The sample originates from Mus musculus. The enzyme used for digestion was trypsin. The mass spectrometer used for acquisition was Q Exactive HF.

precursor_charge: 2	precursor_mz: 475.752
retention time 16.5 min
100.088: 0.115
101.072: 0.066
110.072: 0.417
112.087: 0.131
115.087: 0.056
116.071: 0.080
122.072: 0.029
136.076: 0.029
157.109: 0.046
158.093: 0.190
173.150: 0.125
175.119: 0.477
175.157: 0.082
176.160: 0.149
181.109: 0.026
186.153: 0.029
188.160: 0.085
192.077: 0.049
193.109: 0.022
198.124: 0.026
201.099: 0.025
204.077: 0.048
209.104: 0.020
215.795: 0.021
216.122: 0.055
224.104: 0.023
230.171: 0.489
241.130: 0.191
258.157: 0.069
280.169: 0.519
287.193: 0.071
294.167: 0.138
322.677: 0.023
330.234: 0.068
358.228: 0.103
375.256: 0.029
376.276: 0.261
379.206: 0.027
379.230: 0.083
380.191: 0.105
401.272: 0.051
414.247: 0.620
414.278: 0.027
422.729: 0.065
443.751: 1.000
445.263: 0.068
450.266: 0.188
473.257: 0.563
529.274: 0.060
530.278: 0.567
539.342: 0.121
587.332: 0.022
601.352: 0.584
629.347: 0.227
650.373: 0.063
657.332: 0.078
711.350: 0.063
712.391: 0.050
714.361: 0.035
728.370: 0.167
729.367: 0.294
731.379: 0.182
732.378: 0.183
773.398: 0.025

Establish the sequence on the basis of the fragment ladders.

The precursor, m/z 475.752 with charge state 2+, has neutral mass 949.489 Da.

b ladder (N-terminus first), start = proton (1.007):
b1 287.193: +286.186 = G with the terminal +229.16
b2 358.228: +71.035 = A
b3 473.257: +115.029 = D
b4 530.278: +57.021 = G
b5 629.347: +99.069 = V
From the final b ion to the whole peptide (MH+ minus water): 303.14 = a gap (could be M(+15.99) + R, in either order)

Combined: (+229.16)-GADGV<gap 303.14>. These steps give only the mass of each gap.

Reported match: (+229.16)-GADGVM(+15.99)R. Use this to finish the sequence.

303.14: M(+15.99)R, 303.137 by calculation
Peptide mass: 949.485 Da (calculated).

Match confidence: very strong
Assigned peaks: 112.087: immonium R-NH3; 157.109: y(1)-H2O; 158.093: y(1)-NH3; 175.119: y(1); 230.171: cleaved tag; 258.157: y(2)-CH4SO; 287.193: b(1); 330.234: a(2); 358.228: b(2); 414.247: y(4)-CH4SO; 443.751: p-CH4SO 2+; 445.263: a(3); 473.257: b(3); 529.274: y(5)-CH4SO; 530.278: b(4); 601.352: a(5); 629.347: b(5)